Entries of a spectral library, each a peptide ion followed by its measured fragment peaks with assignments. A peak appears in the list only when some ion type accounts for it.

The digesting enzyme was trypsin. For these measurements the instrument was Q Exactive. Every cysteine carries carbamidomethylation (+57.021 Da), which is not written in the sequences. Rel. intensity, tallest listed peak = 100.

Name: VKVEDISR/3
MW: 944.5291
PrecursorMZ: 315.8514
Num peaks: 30
101.108 3 immonium K
102.056 7 immonium E
155.118 2 b3-H2O 2+
157.108 3 y1-H2O
158.093 23 y1-NH3
175.120 73 y1
183.114 10 int(IS-H2O)
201.124 91 int(IS)
210.161 8 b2-H2O
211.145 3 b2-NH3
228.171 14 b2
229.119 15 int(VE)
244.142 4 y2-H2O
245.077 2 int(ED)
245.125 20 y2-NH3
262.152 100 y2
309.228 4 b3-H2O
327.239 5 b3
344.147 8 int(VED)
357.222 5 y3-H2O
358.213 2 y3-NH3
375.237 36 y3
472.243 9 int(KVED)
490.264 17 y4
571.310 4 b5
601.296 13 y5-H2O
619.307 32 y5
700.360 4 y6-H2O
718.374 30 y6
846.471 3 y7
Confidence: very strong